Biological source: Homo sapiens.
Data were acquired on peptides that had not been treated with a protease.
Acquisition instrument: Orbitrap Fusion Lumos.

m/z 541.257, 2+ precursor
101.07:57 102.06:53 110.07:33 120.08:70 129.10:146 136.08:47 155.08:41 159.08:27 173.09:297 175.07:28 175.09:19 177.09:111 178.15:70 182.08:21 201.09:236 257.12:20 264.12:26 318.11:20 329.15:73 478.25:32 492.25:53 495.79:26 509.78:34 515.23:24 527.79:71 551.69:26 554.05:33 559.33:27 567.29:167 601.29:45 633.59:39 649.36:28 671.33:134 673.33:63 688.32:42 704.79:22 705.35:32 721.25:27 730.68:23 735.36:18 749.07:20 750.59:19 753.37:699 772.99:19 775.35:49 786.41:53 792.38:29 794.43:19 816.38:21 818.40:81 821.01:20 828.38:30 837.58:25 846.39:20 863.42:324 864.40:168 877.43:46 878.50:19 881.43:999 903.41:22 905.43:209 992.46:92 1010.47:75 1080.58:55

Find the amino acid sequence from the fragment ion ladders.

For the precursor at m/z 541.257 in charge state 2+, the neutral mass is 1080.499 Da.

y ions read from the C-terminal end; the starting point is water plus a proton (19.018):
y2 177.09: +158.07 = tentatively A + S, or G + T, order unknown
y3 264.12: +87.03 = S
y5 567.29: +303.17 = tentatively F + R, order unknown
y6 753.37: +186.08 = W
y7 881.43: +128.06 = Q
y8 1010.47: +129.04 = E
Remaining mass between the last y ion and MH+: 71.04 = A

With a proton (1.007) as the starting point, the b ladder from the N-terminus reads:
b2 201.09: +200.08 = tentatively A + E, order unknown
b3 329.15: +128.06 = Q
b4 515.23: +186.08 = W
b5 671.33: +156.10 = R
b6 818.40: +147.07 = F
b7 905.43: +87.03 = S
b8 992.46: +87.03 = S
Last b -> MH+ - H2O (whole peptide): 71.04 = A

The matched peptide is AEQWRFSSA, calculated mass 1080.499 Da.

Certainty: 0.99
Assigned peaks: 101.07 immonium Q | 102.06 immonium E | 120.08 immonium F | 159.08 y2-H2O | 173.09 a2 | 175.07 internal-SS | 177.09 y2 | 201.09 b2 | 264.12 y3 | 329.15 b3 | 515.23 b4 | 567.29 y5 | 671.33 b5 | 735.36 y6-H2O | 753.37 y6 | 818.40 b6 | 863.42 y7-H2O | 864.40 y7-NH3 | 877.43 a7 | 881.43 y7 | 905.43 b7 | 992.46 b8 | 1010.47 y8